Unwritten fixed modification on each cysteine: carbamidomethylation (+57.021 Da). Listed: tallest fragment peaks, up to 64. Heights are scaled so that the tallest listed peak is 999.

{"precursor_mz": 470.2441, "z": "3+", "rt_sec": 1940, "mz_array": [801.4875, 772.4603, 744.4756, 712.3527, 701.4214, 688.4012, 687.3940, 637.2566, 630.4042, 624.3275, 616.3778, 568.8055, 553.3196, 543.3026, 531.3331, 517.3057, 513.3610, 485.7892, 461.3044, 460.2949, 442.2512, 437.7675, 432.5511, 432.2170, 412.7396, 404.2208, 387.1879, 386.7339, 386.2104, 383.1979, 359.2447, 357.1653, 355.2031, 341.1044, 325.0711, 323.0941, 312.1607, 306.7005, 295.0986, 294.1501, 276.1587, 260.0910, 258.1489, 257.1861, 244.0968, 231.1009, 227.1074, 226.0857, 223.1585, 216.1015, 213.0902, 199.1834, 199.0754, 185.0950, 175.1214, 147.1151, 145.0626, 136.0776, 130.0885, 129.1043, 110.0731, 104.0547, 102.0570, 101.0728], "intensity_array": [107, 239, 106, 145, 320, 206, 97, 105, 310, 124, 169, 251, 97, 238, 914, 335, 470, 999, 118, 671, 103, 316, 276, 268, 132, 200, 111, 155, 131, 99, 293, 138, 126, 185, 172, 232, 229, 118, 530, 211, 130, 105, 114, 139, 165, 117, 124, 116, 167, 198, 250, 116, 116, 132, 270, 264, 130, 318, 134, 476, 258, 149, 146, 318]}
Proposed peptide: GSQGSGYAGMPIKR
Posterior probability: 0.90
Alternatives: -
Chemical formula: C59H97N19O19S
Monoisotopic mass: 1407.6929 Da
Explained intensity: 19%
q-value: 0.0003
From protein: tRNA(Ile)-lysidine synthase (tilS, A0A1D2LGT6)
Marked peaks:
101.0728,immonium Q
104.0547,immonium M
136.0776,immonium Y
145.0626,b2
175.1214,y1
386.7339,y7++
513.3610,y4
568.8055,y11++
624.3275,y12-NH3++
701.4214,y6
772.4603,y7

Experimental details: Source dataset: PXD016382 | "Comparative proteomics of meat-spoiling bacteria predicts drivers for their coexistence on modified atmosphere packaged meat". The sample: material: bacterial cells; medium: meat simulation medium; time: exponential growth phase. The proteins were cleaved with trypsin. Which instrument and fragmentation? Q Exactive HF-X and HCD.